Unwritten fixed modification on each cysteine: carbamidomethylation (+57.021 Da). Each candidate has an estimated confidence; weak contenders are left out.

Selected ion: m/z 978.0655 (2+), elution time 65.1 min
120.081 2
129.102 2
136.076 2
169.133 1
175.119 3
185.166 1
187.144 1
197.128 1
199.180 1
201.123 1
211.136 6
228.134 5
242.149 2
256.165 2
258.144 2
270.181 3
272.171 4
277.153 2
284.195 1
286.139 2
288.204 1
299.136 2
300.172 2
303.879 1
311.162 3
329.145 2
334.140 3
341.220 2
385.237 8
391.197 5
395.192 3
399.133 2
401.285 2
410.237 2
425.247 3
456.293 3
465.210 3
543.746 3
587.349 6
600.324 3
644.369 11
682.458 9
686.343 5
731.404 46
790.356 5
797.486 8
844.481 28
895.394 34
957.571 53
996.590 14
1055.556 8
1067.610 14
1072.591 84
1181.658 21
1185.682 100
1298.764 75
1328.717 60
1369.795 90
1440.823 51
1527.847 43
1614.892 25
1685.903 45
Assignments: {"175.119": "y1 +R", "288.204": "y2 +I", "401.285": "y3 +I", "587.349": "y5 +GE", "644.369": "y6 +G", "731.404": "y7 +S", "844.481": "y8 +I", "957.571": "y9 +L", "1072.591": "y10 +D", "1185.682": "y11 +L", "1298.764": "y12 +L", "1369.795": "y13 +A", "1440.823": "y14 +A", "1527.847": "y15 +S", "1614.892": "y16 +S", "270.181": "b3 +GLV", "341.220": "b4 +A", "1055.556": "y10-NH3", "410.237": "b5-H2O", "201.123": "int IS", "256.165": "int AAL", "258.144": "int VAS", "284.195": "int LVA"}
What it could be: {"GLVASSAALLDLISGGEIIR": "secure"}
Mods: none
Calculated monoisotopic mass: 1954.1099 Da
Intensity explained: 69%
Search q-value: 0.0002
From protein: PCI domain-containing protein (PPAR00522_LOCUS5619, A0A7S0UQS6)
Position in protein: 357-376
Precursor neutral mass: 1954.116 Da
Stretches of unproven order: G1-V3, G16-E17

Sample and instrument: The sample material stems from Polytomella sp. SAG 198.80. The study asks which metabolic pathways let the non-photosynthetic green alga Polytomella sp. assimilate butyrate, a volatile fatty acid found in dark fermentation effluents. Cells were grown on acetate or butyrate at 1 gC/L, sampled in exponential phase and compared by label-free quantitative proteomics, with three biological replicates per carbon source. The enzyme used for digestion was trypsin. Measurements were performed with Q Exactive HF as the instrument.